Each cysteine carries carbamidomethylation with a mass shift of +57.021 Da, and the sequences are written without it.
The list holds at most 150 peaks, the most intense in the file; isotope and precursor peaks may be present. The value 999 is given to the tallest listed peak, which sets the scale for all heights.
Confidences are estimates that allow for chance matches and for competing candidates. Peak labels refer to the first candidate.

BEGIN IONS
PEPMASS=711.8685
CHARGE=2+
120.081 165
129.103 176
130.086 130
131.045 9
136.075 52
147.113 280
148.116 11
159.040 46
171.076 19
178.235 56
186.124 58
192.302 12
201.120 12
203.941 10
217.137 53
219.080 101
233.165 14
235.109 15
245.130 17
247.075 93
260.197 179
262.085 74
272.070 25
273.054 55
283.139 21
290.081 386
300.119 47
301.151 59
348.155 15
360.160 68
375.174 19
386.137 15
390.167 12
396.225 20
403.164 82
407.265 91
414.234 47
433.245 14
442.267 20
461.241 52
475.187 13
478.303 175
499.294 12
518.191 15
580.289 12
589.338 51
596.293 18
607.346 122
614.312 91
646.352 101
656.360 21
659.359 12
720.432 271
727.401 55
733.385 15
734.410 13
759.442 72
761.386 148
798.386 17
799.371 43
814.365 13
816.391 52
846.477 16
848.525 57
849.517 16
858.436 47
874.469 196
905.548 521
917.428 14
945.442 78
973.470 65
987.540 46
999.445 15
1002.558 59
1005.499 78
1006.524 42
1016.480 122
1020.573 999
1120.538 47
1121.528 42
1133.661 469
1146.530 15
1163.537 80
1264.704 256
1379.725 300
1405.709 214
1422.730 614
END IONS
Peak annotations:
* 147.113 = y1 +K
* 260.197 = y2 +I
* 407.265 = y3 +F
* 478.303 = y4 +A
* 607.346 = y5 +E
* 720.432 = y6 +L
* 848.525 = y7 +K
* 905.548 = y8 +G
* 1020.573 = y9 +D
* 1133.661 = y10 +L
* 1264.704 = y11 +M
* 159.040 = b1 +[Carbamyl]-D
* 290.081 = b2 +M
* 403.164 = b3 +L
* 518.191 = b4 +D
* 816.391 = b7 +GKL
* 945.442 = b8 +E
* 1016.480 = b9 +A
* 1163.537 = b10 +F
* 129.103 = y1-18
* 130.086 = y1-17
* 589.338 = y5-18
* 1002.558 = y9-18
* 272.070 = b2-18
* 798.386 = b7-18
* 799.371 = b7-17
* 999.445 = b9-17
* 131.045 = a1
* 262.085 = a2
* 375.174 = a3
* 1422.730 = p
* 186.124 = internal GK
* 217.137 = internal ML-28
* 245.130 = internal ML
* 301.151 = internal DGK
* 348.155 = internal EAF
* 360.160 = internal MLD
* 414.234 = internal LDGK
* 442.267 = internal KLEA
* 461.241 = internal LEAF
* 120.081 = imm. F
* 148.116 = y1 iso1
Putative peptide: [Carbamyl]-DMLDGKLEAFIK
Estimated probability: 80%
Competing matches: another sequence or form (20%)

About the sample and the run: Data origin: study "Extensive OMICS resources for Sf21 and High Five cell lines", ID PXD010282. Organisms in this study: Spodoptera frugiperda and Trichoplusia ni. Sample conditions: strain: High Five; material: cells; extract: tryptic peptides, high pH reversed-phase prefractionated; method: MaxQuant Andromeda peak list, HCD FTMS. Enzymatic digestion was performed using trypsin. The software merged each recognised isotope cluster into one peak at charge 1.